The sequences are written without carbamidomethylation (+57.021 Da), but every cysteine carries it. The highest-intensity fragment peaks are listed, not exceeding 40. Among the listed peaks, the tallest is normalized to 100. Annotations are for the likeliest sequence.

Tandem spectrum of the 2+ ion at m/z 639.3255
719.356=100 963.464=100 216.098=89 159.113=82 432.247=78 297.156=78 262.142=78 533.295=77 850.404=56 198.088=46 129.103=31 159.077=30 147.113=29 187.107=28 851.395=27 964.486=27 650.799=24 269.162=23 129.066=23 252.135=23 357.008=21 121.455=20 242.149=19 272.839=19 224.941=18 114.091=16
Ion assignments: y1 +K 147.113; y2 +D 262.142; y4 +GL 432.247; y5 +T 533.295; y7 +GE 719.356; y8 +M 850.404; b2 +GA 129.066; b3 +S 216.098; y1-H2O 129.103; b3-H2O 198.088; b4-H2O 297.156; internal-AS 159.077; internal-SV-CO 159.113; internal-SV 187.107
Interpretation: GASVLMGETGLDK
ID confidence: near certain
PTMs: none | Elemental formula: C53H92N14O20S | Theoretical neutral mass: 1276.6333 Da | Mass error: +2.5 ppm | Intensity explained: 71% | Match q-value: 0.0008 | Source protein: C4-dicarboxylate anaerobic carrier (HMPREF9195_01153, A0AA87NS42) | Precursor neutral mass: 1276.636 Da

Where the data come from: Proteins were digested with trypsin. Acquired on Q Exactive.